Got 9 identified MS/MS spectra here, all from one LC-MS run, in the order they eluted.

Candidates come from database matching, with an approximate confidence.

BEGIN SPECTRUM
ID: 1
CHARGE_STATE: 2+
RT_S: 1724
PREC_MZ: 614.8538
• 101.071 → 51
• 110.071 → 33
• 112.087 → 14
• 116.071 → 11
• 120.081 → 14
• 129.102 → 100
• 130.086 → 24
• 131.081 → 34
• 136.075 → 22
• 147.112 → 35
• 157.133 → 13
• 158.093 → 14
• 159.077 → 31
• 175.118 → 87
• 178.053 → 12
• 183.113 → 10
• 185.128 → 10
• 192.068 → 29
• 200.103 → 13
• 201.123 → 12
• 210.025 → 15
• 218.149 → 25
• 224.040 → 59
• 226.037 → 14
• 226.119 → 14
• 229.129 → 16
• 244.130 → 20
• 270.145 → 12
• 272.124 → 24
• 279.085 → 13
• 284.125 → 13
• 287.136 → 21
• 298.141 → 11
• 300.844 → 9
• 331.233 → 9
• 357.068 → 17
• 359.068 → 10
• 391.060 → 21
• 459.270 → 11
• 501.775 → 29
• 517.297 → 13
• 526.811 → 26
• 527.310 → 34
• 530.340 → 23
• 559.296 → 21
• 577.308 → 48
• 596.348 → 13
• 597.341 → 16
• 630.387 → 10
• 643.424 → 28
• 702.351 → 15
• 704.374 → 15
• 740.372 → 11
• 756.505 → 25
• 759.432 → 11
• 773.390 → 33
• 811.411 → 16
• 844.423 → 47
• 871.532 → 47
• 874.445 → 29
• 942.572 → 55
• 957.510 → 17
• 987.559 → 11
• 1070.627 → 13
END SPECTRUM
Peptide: SAQADLINLKR (confidence 0.99)
Modifications: none
Chemical formula: C52H93N17O17
Matched peaks:
101.071	immonium Q
112.087	immonium R-NH3
131.081	a2
158.093	y1-NH3
159.077	b2
175.118	y1
287.136	b3
526.811	y9-H2O++
527.310	y9-NH3++
530.340	y4
643.424	y5
756.505	y6
871.532	y7
942.572	y8
1070.627	y9

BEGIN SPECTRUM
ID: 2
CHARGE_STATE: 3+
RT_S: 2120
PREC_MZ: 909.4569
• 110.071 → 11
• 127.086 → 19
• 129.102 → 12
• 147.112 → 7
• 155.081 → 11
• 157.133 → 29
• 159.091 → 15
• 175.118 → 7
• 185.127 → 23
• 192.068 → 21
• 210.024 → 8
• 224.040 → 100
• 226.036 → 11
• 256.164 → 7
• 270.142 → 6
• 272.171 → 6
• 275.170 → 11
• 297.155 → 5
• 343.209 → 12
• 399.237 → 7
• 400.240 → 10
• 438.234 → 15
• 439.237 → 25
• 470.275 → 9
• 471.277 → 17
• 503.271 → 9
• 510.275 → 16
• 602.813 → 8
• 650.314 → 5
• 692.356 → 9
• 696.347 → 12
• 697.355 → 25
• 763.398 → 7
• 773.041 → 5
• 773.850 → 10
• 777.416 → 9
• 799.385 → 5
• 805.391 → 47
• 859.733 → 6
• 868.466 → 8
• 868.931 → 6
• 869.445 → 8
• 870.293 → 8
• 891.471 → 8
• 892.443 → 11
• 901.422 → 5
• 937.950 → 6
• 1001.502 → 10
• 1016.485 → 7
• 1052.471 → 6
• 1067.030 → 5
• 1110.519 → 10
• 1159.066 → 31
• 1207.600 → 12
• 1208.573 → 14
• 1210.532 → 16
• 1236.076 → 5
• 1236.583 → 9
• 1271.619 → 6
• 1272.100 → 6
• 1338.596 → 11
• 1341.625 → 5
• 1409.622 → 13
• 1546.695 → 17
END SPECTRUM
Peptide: AIAGPPSTSATLVHAQGTC[+71.0371]DTYAVAPR (confidence 0.90)
Matched peaks:
110.071	immonium H
157.133	a2
175.118	y1
185.127	b2
256.164	b3
272.171	y2
343.209	y3
777.416	y7
892.443	y8
1016.485	y19++
1067.030	y20++
1110.519	y21++
1159.066	y22++
1207.600	y23++
1236.076	y24++
1236.583	y24++ isotope
1271.619	y25++

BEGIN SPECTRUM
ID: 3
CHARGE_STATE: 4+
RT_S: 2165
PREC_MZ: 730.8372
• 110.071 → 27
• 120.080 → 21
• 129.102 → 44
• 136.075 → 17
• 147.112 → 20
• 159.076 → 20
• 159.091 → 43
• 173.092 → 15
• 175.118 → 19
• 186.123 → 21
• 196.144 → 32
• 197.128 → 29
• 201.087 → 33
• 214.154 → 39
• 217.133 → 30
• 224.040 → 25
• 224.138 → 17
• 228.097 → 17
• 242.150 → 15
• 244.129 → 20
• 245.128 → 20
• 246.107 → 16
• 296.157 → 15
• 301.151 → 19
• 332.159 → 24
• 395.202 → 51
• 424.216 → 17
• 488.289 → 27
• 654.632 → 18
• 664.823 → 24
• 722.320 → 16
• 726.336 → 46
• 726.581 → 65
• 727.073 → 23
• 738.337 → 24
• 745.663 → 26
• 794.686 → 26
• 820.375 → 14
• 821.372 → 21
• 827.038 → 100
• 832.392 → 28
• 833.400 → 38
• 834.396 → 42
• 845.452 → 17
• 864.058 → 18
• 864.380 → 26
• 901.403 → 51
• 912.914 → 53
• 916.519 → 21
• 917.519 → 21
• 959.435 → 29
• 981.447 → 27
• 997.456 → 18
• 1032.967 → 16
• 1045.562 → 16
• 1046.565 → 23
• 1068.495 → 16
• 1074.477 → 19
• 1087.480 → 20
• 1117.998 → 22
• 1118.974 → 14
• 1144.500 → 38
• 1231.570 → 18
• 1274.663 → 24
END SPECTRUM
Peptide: QLAEPFSGEHGQTLNTNRDWEDGYR (confidence 0.90)
Modifications: none
Chemical formula: C125H182N38O44
Matched peaks:
110.071	immonium H
120.080	immonium F
136.075	immonium Y
159.091	immonium W
173.092	int AE-CO
175.118	y1
201.087	int AE
214.154	a2
217.133	int PF-CO
224.138	b2-H2O
242.150	b2
245.128	int PF
296.157	b3-NH3
332.159	int PFS
395.202	y3
424.216	b4-H2O
654.632	y16+++
726.336	precursor-H2O++++
726.581	precursor-NH3++++
745.663	y19+++
794.686	y20+++
820.375	y13++
827.038	y21+++
981.447	y16++
1074.477	y18++
1117.998	y19++

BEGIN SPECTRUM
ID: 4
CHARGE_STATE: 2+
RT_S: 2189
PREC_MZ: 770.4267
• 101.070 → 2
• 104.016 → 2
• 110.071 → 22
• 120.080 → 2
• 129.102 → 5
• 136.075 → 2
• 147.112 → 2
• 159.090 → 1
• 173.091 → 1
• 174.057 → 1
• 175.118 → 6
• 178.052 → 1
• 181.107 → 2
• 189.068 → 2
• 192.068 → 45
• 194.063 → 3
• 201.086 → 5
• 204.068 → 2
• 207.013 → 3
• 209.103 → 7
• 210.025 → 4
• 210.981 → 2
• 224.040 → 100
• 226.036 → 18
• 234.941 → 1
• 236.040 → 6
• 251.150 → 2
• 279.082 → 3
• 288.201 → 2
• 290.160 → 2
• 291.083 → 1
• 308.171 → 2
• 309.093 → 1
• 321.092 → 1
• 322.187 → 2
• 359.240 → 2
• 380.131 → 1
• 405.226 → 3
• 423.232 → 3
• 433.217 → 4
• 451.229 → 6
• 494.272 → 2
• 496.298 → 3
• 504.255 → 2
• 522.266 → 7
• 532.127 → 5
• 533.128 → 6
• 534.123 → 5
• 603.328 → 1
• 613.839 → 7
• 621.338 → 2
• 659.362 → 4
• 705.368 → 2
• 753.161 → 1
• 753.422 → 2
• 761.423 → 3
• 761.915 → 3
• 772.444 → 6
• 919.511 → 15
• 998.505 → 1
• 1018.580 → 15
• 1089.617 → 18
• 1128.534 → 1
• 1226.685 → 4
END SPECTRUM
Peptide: EAIHAVFLYHAIR (confidence 0.99)
Modifications: none
Chemical formula: C73H110N20O17
Matched peaks:
110.071	immonium H
120.080	immonium F
136.075	immonium Y
173.091	a2
175.118	y1
201.086	b2
288.201	y2
308.171	int HAV
322.187	int AIH
359.240	y3
423.232	a4
433.217	b4-H2O
451.229	b4
494.272	a5
496.298	y4
504.255	b5-H2O
522.266	b5
603.328	b6-H2O
613.839	y10++
621.338	b6
659.362	y5
761.423	precursor-H2O++
761.915	precursor-NH3++
772.444	y6
919.511	y7
1018.580	y8
1089.617	y9
1226.685	y10

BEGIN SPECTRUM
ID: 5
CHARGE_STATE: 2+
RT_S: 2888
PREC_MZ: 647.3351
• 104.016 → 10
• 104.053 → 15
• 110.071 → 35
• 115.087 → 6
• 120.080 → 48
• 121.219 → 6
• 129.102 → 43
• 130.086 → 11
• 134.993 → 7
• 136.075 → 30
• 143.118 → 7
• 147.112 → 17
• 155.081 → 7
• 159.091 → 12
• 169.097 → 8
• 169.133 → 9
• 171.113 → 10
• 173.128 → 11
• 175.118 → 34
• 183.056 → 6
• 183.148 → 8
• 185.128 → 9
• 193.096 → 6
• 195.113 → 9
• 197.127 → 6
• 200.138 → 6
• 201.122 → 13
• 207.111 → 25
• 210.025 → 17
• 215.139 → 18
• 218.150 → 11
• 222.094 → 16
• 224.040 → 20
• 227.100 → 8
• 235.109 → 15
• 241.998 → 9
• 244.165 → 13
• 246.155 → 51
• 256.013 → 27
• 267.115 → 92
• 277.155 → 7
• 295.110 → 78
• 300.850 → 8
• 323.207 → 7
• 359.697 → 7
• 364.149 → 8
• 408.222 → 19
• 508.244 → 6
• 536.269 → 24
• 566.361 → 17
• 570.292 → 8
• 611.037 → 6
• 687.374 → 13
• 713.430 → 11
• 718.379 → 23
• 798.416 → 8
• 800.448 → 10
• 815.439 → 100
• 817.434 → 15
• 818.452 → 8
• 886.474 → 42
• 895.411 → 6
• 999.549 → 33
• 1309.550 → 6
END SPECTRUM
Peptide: MYIAPPIFDAR (confidence 0.99)
Modifications: none
Chemical formula: C61H92N14O15S
Matched peaks:
104.053	immonium M
120.080	immonium F
136.075	immonium Y
169.097	int AP
175.118	y1
185.128	int IA
195.113	int PP
246.155	y2
267.115	a2
277.155	int YI
295.110	b2
359.697	y6++
408.222	y7++
508.244	y4
570.292	int PPIFD
718.379	y6
798.416	y7-NH3
815.439	y7
886.474	y8
999.549	y9

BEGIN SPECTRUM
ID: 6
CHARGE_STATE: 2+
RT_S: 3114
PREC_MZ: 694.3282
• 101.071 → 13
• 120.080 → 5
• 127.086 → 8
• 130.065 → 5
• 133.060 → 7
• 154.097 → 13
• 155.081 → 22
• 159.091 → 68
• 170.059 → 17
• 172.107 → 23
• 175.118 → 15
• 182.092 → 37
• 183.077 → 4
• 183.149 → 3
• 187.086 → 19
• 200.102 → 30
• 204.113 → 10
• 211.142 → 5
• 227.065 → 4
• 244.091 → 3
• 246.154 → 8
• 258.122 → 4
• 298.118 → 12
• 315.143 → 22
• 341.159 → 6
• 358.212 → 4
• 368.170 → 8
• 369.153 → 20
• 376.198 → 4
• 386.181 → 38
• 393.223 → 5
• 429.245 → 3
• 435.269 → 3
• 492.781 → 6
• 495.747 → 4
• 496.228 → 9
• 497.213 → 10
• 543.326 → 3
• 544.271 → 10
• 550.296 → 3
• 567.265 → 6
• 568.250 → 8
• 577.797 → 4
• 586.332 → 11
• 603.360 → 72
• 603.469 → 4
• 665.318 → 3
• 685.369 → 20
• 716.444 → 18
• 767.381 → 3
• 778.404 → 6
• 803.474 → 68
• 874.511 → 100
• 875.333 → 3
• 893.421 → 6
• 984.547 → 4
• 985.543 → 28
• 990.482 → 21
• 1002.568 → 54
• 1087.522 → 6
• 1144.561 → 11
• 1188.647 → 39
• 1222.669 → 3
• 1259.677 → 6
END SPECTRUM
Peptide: DQGPPDLDDIFR (confidence 0.90)
Modifications: none
Chemical formula: C60H90N16O22
Matched peaks:
101.071	immonium Q
120.080	immonium F
175.118	y1
227.065	b2-NH3
244.091	b2
435.269	y3
495.747	y8++
544.271	y9++
550.296	y4
665.318	y5
778.404	y6
990.482	y8
1144.561	y10
Probable second peptide in the scan: QAWQASLPLFAR, charge 2, m/z 694.38; its peaks: b2 200.102, y2 246.154, b3 386.181, y3 393.223, y5 603.360, y6 716.444, y7 803.474, y8 874.511, y9 1002.568, y10 1188.647, y11 1259.677

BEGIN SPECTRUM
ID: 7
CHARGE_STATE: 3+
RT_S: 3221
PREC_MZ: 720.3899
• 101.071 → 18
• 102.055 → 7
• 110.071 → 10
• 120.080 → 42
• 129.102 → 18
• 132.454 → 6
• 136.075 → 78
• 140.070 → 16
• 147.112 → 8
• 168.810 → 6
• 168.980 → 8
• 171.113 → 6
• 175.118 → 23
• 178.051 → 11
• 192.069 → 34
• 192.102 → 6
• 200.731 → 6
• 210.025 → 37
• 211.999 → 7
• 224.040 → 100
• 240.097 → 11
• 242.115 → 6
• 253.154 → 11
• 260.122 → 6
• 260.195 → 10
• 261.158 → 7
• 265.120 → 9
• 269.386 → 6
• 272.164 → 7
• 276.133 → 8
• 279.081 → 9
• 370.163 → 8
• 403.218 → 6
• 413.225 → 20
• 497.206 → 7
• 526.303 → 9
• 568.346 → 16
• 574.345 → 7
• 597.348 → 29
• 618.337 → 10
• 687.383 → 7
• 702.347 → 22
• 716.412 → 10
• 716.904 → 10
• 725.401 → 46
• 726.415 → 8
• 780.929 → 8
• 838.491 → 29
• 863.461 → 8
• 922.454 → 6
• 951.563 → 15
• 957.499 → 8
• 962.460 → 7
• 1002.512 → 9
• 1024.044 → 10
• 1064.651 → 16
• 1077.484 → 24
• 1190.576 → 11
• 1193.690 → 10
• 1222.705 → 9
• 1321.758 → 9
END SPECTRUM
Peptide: LGYTFQQQELLLQALTHR (confidence 0.99)
Modifications: none
Chemical formula: C98H155N27O28
Matched peaks:
101.071	immonium Q
102.055	immonium E
110.071	immonium H
120.080	immonium F
136.075	immonium Y
171.113	b2
175.118	y1
276.133	int FQ
413.225	y3
526.303	y4
597.348	y5
716.412	y12-H2O++
716.904	y12-NH3++
725.401	y6
780.929	y13-NH3++
838.491	y7
951.563	y8
1064.651	y9
1077.484	b9-H2O
1190.576	b10-H2O
1193.690	y10
1321.758	y11

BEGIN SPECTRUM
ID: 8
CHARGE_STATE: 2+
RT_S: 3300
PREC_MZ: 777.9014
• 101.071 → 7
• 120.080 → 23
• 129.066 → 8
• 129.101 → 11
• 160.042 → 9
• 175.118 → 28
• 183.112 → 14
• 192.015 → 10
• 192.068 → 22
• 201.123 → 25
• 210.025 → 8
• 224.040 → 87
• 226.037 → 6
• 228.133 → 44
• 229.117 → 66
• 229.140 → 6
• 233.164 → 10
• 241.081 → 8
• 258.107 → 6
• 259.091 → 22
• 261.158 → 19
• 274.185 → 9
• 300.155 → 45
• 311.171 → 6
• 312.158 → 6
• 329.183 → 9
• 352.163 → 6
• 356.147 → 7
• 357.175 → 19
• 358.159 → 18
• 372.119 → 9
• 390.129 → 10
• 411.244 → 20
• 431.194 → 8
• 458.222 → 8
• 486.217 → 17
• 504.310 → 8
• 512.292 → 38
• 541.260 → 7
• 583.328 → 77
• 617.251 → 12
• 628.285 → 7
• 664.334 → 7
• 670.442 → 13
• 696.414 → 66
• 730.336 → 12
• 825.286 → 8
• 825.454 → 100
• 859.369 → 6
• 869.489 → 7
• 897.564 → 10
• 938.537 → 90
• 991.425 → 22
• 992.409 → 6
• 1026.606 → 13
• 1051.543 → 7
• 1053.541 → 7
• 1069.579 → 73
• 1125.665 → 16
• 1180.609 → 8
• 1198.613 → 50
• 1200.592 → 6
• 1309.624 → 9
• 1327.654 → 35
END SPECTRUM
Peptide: GAVEEMLEIATHVR (confidence 0.99)
Modifications: none
Chemical formula: C66H111N19O22S
Matched peaks:
101.071	a2
129.066	b2
175.118	y1
201.123	int VE-CO
228.133	b3
229.117	int VE
241.081	int EE-H2O
259.091	int EE
274.185	y2
300.155	int AVE
357.175	b4
358.159	int VEE
372.119	int EEM-H2O
390.129	int EEM
411.244	y3
458.222	a5
486.217	b5
512.292	y4
583.328	y5
617.251	b6
664.334	y11++
696.414	y6
730.336	b7
825.454	y7
938.537	y8
1069.579	y9
1180.609	y10-H2O
1198.613	y10
1327.654	y11

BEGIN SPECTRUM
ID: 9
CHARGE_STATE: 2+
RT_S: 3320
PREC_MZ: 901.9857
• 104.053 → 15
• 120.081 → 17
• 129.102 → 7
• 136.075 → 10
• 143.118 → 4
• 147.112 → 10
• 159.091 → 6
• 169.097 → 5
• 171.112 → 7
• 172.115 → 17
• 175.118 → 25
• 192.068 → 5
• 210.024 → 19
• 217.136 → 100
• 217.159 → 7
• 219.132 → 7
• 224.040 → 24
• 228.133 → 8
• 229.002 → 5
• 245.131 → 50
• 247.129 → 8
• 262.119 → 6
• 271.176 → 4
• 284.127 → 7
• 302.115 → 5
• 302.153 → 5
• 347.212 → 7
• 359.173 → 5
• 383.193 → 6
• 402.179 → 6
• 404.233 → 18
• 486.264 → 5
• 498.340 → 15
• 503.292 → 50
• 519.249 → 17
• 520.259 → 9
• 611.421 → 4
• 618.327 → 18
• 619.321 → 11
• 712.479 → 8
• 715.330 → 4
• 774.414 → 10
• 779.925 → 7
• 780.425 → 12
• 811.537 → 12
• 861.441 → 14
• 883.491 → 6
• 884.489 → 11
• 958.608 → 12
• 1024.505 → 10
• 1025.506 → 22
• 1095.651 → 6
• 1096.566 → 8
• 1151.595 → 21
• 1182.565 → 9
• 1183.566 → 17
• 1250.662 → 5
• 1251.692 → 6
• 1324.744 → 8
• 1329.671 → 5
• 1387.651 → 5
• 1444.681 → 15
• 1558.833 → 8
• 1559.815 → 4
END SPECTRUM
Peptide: MLSFGGDHFVTLPLLR (confidence 0.99)
Modifications: none
Chemical formula: C84H131N21O21S
Matched peaks:
104.053	immonium M
120.081	immonium F
175.118	y1
217.136	a2
245.131	b2
262.119	int FGG
271.176	y2-NH3
498.340	y4
611.421	y5
712.479	y6
779.925	y14++
780.425	y14++ isotope
811.537	y7
958.608	y8
1095.651	y9
1324.744	y12
1558.833	y14
Probable second peptide in the scan: MIIGGFSAYSGVVDWAK, charge 2, m/z 900.95; its peaks: y1 147.112, y5 618.327, b6 619.321, y7 774.414, y8 861.441, y9 1024.505

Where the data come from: Digested with trypsin. Instrument of acquisition: Q Exactive HF.